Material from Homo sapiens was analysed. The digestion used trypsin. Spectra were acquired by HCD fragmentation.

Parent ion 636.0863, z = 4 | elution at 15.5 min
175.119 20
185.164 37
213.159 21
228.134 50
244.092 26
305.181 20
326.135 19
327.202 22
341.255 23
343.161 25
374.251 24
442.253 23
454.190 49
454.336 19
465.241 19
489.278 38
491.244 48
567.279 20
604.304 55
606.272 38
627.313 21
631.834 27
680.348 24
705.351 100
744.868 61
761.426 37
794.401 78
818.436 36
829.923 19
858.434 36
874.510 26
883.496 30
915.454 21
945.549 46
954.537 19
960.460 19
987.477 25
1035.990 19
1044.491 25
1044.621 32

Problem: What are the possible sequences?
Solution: KLVINSGNGAVEDRKPSGLN(+0.98)GEASK
Confidence: near certain, 99%

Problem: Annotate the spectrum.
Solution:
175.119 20 none
185.164 37 int LV-CO
213.159 21 int LV
228.134 50 int IN
244.092 26 none
305.181 20 y(3)
326.135 19 none
327.202 22 int VIN
341.255 23 b(3)
343.161 25 int GLN(+0.98)G
374.251 24 none
442.253 23 b(9)²⁺
454.190 49 none
454.336 19 b(4)
465.241 19 none
489.278 38 none
491.244 48 y(5)
567.279 20 none
604.304 55 none
606.272 38 y(6)
627.313 21 none
631.834 27 precursor-NH3⁴⁺
680.348 24 y(13)²⁺
705.351 100 none
744.868 61 y(14)²⁺
761.426 37 none
794.401 78 y(15)²⁺
818.436 36 none
829.923 19 y(16)²⁺
858.434 36 y(17)²⁺
874.510 26 none
883.496 30 b(9)
915.454 21 y(18)²⁺
945.549 46 none
954.537 19 b(10)
960.460 19 y(10)
987.477 25 y(20)²⁺
1035.990 19 y(21)-NH3²⁺
1044.491 25 y(21)²⁺
1044.621 32 none

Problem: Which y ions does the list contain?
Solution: y3, y5, y6, y10, y13, y14, y15, y16, y17, y18, y20 and y21.